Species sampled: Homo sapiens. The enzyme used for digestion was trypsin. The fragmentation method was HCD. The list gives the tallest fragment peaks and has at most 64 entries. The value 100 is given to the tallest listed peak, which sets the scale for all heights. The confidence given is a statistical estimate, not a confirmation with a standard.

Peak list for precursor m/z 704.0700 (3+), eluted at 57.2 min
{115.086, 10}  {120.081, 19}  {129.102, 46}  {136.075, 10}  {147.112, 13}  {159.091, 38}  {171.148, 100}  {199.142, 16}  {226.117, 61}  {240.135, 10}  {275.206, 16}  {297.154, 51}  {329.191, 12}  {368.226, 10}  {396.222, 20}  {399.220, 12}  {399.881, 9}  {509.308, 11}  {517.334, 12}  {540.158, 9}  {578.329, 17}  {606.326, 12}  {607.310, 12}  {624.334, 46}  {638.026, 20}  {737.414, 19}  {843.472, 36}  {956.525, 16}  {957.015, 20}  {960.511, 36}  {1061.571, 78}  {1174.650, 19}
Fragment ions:
- y1 +K, 147.112
- y2 +K, 275.206
- y4 +LE, 517.334
- y7 +WQE, 960.511
- y8 +T, 1061.571
- y9 +L, 1174.650
- y14++, 843.472
- b2 +VV, 199.142
- y1-H2O, 129.102
- a2, 171.148
- PQ internal, 226.117
- PQA internal, 297.154
- VPQA internal, 396.222
- AVLD internal, 399.220
- PQAVL internal, 509.308
- PQAVLD internal, 624.334
- imm(W), 159.091
Suggested sequence: VVPQAVLDLLTWQELEKK as its M+1 isotope
Posterior probability: 0.90
Formula: C98H161N23O28
Calculated monoisotopic mass: 2108.1881 Da
Explained intensity: 75%
Protein: E3 ubiquitin-protein ligase HECTD3 (HECTD3, Q5T447)
Protein positions: 725-742
Organism: Homo sapiens
Residues whose order the peaks leave open: P3-Q4, A5-L9, W12-E14, L15-E16